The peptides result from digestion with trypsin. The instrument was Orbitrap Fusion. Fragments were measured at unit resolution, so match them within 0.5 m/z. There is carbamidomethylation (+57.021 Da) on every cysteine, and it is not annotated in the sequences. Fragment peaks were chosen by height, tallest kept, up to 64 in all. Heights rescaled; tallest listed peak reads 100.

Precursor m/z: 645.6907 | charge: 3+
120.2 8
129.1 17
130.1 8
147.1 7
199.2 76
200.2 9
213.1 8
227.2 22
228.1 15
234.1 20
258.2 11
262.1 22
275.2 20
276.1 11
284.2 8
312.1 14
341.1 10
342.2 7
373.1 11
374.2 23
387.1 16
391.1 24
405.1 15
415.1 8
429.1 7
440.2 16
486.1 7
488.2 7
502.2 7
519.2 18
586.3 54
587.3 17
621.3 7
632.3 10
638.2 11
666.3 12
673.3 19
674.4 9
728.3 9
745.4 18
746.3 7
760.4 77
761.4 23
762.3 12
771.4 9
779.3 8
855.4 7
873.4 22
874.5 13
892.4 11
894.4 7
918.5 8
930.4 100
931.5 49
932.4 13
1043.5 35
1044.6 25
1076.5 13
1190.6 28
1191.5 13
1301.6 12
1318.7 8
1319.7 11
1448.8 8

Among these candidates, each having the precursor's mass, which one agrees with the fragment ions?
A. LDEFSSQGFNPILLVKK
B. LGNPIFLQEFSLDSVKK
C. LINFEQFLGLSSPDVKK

LINFEQFLGLSSPDVKK, choice C.

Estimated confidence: high
Peak identities: imm(F) = 120.2, y1-H2O = 129.1, y1 = 147.1, a2 = 199.2, b2 = 227.2, y2-NH3 = 258.2, y2 = 275.2, b3 = 341.1, b6++ = 373.1, y3 = 374.2, y12+++ = 440.2, b4 = 488.2, y5 = 586.3, y5 iso1 = 587.3, b11++ = 632.3, b12-H2O++ = 666.3, y6 = 673.3, y6 iso1 = 674.4, b6-NH3 = 728.3, b6 = 745.4, b6 iso1 = 746.3, y7 = 760.4, y7 iso1 = 761.4, y8 = 873.4, y8 iso1 = 874.5, b7 = 892.4, y9 = 930.4, y9 iso1 = 931.5, y10 = 1043.5, y10 iso1 = 1044.6, y11 = 1190.6, y11 iso1 = 1191.5, y12-NH3 = 1301.6, y12 = 1318.7